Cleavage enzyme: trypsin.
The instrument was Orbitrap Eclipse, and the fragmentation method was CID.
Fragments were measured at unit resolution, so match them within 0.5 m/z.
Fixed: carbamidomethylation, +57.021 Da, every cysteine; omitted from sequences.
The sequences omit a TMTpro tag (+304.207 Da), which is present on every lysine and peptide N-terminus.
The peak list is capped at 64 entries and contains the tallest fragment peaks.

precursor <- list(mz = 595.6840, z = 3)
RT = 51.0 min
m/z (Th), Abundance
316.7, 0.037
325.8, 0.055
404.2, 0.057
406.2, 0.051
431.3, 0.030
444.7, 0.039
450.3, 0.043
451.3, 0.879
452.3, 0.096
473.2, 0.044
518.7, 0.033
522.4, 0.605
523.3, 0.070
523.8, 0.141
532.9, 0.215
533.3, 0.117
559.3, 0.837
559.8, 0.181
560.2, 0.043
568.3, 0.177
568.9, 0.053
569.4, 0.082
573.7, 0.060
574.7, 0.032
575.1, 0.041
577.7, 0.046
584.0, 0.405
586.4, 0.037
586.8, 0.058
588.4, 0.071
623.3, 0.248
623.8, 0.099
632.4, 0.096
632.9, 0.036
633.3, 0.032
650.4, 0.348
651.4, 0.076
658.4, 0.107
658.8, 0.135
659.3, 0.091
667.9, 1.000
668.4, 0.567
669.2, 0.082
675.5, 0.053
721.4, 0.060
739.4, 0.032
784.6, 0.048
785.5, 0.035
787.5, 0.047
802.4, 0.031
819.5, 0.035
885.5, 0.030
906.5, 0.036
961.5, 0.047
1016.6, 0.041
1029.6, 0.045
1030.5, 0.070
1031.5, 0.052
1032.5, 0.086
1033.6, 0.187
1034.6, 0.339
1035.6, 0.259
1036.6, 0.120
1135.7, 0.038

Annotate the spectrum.
y1 = 451.3 | y2 = 522.4 | y3 = 650.4 | y4 = 721.4 | b3 = 588.4 | b4 = 675.5 | b6 = 819.5 | b7 = 906.5 | b9(2+) = 532.9 | b10 = 1135.7 | b10(2+) = 568.3 | b12(2+) = 667.9 | b9-H2O(2+) = 523.8 | b10-H2O(2+) = 559.3 | b11-H2O(2+) = 623.3 | b12-H2O(2+) = 658.8 | b11(2+) or y3-H2O = 632.4 | y1 iso1 = 452.3 | y2 iso1 = 523.3 | y3 iso1 = 651.4

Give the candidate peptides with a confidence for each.
AIVSGSSGTAQAK (99%)

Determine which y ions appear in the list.
y1, y2, y3 and y4.

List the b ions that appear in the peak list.
b3, b4, b6, b7, b9, b10 and b12.

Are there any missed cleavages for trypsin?
No.

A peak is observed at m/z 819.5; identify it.
The peak at m/z 819.5 is assigned to b6, which represents the first 6 residues (AIVSGS), charge 1+.